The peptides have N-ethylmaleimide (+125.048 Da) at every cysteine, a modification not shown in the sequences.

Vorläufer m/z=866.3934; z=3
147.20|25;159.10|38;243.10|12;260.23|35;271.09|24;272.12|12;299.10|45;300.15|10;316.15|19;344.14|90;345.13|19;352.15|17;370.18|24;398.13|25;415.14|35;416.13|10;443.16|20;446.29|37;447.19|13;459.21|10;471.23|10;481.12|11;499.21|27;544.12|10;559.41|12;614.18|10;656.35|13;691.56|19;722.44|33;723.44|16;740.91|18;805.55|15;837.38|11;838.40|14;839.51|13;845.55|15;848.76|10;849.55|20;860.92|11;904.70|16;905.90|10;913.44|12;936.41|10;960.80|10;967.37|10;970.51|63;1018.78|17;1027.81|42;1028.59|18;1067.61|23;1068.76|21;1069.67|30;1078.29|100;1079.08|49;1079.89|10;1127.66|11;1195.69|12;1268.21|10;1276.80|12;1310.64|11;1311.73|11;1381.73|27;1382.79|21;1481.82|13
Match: CDVTDNQSEVADKTEDYLWLK
Reliability: 99%
Molecular formula: C112H169N27O42S; Taxon: Homo sapiens
Fragment assignments:
- 147.20: y1
- 159.10: Imm-W
- 260.23: y2
- 316.15: a2
- 344.14: b2
- 415.14: a3
- 443.16: b3
- 446.29: y3
- 447.19: y3 isotope
- 544.12: b4
- 559.41: y4
- 691.56: y11 2+
- 722.44: y5
- 723.44: y5 isotope
- 740.91: y12 2+
- 805.55: y13 2+
- 837.38: y6
- 913.44: y15 2+
- 1027.81: y17 2+
- 1067.61: y8
- 1078.29: y18 2+
- 1127.66: y19 2+
- 1195.69: y9
- 1310.64: y10
- 1311.73: y10 isotope
- 1381.73: y11
- 1382.79: y11 isotope

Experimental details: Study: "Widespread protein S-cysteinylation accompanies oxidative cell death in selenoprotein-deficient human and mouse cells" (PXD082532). The study's record names Homo sapiens and Mus musculus. The sample: extract: in-gel tryptic digest. Protein digestion was performed with trypsin. Measured on Orbitrap Fusion Lumos (HCD). Fragment m/z values are accurate only to about 0.5.